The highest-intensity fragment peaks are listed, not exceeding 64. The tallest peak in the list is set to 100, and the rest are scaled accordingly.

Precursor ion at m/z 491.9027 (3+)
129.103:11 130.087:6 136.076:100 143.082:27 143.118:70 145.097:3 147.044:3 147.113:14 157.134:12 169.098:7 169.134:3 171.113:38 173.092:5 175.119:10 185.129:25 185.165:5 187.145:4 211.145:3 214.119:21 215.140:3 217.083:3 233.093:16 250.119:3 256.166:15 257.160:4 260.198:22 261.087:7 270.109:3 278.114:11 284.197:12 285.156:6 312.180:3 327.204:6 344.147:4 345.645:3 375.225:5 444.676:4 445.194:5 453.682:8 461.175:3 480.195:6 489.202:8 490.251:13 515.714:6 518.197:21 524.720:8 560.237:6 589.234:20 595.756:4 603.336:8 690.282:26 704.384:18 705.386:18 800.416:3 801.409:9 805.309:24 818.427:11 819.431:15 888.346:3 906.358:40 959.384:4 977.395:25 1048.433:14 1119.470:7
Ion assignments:
ion	m/z
internal AA	143.082
a2	143.118
internal AT-CO	145.097
internal LA-CO	157.134
b2	171.113
internal AT	173.092
y1	175.119
internal LA	185.129
internal AAA	214.119
internal TD	217.083
internal LAA	256.166
b3	284.197
internal AAAA	285.156
y2	312.180
internal LAAA	327.204
y6^2+	345.645
y8-H2O^2+	444.676
y8^2+	453.682
y3	461.175
y9-H2O^2+	480.195
y9^2+	489.202
y10-H2O^2+	515.714
y4	518.197
y10^2+	524.720
y11^2+	560.237
y5	589.234
y12^2+	595.756
y6	690.282
y7	805.309
y8-H2O	888.346
y8	906.358
y9-H2O	959.384
y9	977.395
y10	1048.433
y11	1119.470
Best hit: AVLAAAATDTAGC(+45.99)HR (0.99)
Calculated monoisotopic mass: 1472.6864 Da; Share of listed intensity explained: 60%; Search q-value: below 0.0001; Measured neutral mass: 1472.686 Da

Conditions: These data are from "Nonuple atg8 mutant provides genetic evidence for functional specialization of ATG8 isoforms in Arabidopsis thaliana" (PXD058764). Organism of origin: Arabidopsis thaliana. Conditions of this sample: strain: Col-0; material: seedlings, 7-day-old; extract: streptavidin pull-down of biotinylated proteins, on-bead trypsin digest. The protease here was trypsin. Fragmentation was carried out by HCD, with Orbitrap Exploris 480 as the instrument.